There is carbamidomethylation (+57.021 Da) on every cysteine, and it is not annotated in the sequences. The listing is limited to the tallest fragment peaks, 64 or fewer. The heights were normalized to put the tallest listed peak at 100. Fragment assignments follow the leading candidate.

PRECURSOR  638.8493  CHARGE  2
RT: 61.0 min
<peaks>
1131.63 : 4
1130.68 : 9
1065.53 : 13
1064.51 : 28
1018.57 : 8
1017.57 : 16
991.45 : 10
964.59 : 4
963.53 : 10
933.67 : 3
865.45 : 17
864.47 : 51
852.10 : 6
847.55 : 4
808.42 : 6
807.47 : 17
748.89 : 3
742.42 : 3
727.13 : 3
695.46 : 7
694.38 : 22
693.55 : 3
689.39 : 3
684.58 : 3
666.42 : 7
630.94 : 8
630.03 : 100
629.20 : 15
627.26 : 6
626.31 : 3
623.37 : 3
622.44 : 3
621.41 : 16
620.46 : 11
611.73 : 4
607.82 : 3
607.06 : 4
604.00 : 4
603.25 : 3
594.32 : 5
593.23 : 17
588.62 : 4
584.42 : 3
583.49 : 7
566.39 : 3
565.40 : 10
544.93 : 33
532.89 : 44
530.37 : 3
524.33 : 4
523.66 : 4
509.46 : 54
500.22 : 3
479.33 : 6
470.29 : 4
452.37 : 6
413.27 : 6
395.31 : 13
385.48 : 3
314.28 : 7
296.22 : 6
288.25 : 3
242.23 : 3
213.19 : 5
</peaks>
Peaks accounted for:
479.33  y4
593.23  y5
694.38  y6
807.47  y7
864.47  y8
963.53  y9
1064.51  y10
532.89  y10²⁺
213.19  b2
314.28  b3
413.27  b4
470.29  b5
583.49  b6
684.58  b7
1130.68  b11
296.22  b3-H2O
395.31  b4-H2O
452.37  b5-H2O
565.40  b6-H2O
666.42  b7-H2O
630.03  parent-H2O²⁺
566.39  b6-H2O+i
584.42  b6+i
594.32  y5+i
695.46  y6+i
808.42  y7+i
865.45  y8+i
964.59  y9+i
1065.53  y10+i
1131.63  b11+i
Call: LVTVGLTNSNMK
Match confidence: 99%
Other possibilities: none close
Modified residues: none
Calculated mass: 1275.6857 Da
Precursor mass error: -1.3 ppm
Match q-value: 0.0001
Order not shown by the fragments: L1-V2, S9-M11

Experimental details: The sample is from Magallana gigas. Experimental condition: material: gill mitochondria; extract: phosphoprotein-enriched mitochondrial proteins. Enzyme used for proteolysis: trypsin. Fragmentation method: CID. The fragment scans are low resolution (about ±0.5 m/z).